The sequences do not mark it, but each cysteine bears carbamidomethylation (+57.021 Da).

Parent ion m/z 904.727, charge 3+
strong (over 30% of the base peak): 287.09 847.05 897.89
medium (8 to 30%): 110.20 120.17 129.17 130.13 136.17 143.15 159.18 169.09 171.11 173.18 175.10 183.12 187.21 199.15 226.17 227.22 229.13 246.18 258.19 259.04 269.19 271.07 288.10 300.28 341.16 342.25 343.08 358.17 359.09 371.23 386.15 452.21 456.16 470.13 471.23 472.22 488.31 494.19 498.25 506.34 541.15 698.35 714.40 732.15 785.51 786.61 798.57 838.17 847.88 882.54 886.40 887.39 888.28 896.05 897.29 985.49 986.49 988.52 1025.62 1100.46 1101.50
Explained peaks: 175.10 is y(1); 494.19 is y(4); 714.40 is y(6); 886.40 is y(8); 985.49 is y(9); 1100.46 is y(10); 798.57 is y(14)^2; 847.05 is y(15)^2; 897.29 is y(16)^2; 173.18 is b(2); 287.09 is b(3); 386.15 is b(4); 110.20 is immonium H; 120.17 is immonium F; 136.17 is immonium Y; 159.18 is immonium W; 887.39 is y(8)+i; 1101.50 is y(10)+i
Assignment: DGNVEFAWTPNEN[Deamidated]HDVTAGYGFDR [low] / DGNVEFAWTPN[Deamidated]ENHDVTAGYGFDR [low]
The site of the modification is ambiguous.

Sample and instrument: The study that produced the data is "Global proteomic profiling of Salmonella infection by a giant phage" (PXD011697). The specimen is from Salmonella phage SPN3US. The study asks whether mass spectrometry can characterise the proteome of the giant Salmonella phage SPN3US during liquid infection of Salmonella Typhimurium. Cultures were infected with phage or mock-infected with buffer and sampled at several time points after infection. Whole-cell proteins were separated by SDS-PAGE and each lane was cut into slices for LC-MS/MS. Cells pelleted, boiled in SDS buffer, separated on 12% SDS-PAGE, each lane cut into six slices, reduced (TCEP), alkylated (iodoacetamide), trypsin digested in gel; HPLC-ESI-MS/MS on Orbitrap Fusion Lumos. Protein cleavage by trypsin. Analysis was carried out on Orbitrap Fusion Lumos. Fragment tolerance: 0.5 m/z.